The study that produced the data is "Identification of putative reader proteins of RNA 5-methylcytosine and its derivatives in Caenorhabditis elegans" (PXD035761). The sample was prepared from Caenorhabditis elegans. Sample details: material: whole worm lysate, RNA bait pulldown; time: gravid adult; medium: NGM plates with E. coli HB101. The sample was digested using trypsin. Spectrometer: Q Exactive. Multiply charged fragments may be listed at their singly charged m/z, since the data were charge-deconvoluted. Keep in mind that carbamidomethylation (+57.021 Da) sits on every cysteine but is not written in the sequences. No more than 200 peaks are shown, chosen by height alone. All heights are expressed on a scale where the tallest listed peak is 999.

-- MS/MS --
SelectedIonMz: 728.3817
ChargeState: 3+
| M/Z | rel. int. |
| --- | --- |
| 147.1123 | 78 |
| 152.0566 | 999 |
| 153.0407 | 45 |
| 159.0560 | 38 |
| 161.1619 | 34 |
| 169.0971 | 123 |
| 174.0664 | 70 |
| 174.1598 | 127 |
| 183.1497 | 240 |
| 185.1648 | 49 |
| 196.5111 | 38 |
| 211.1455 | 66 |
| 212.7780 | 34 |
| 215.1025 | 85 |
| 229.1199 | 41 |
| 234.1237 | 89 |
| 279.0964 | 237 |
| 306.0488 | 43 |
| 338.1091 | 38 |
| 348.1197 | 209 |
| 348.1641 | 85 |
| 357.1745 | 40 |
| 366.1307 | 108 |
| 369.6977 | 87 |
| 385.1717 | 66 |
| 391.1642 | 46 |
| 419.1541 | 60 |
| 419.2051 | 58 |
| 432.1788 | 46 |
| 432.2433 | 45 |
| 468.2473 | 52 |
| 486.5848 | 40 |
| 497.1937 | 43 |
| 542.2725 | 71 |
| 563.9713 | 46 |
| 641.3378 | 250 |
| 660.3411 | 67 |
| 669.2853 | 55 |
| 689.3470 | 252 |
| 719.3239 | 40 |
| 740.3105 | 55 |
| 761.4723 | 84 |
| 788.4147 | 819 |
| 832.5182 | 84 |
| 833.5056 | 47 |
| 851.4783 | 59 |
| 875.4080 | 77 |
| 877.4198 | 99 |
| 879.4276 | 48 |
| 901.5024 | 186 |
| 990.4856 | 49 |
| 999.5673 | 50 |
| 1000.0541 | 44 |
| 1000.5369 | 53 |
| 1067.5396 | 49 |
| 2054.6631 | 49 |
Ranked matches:
1. VDGNRVPITDNTIVEQS[Formyl]LGK (0.85)
Modifications: formylation on S17
Molecular formula: C92H155N27O34
Calculated monoisotopic mass: 2182.1230 Da
Mass error: +0.1 ppm
Protein's organism: Caenorhabditis elegans
Neutral mass: 2182.123 Da
Interpreted peaks:
m/z 147.1123: y1
m/z 432.2433: y4
m/z 689.3470: y6
m/z 788.4147: y7
m/z 901.5024: y8
m/z 215.1025: b2
m/z 542.2725: b5
m/z 641.3378: b6
m/z 369.6977: b7^2
m/z 851.4783: b8
m/z 1067.5396: b10
m/z 990.4856: b18^2
m/z 468.2473: b9-NH3^2
m/z 357.1745: VEQ internal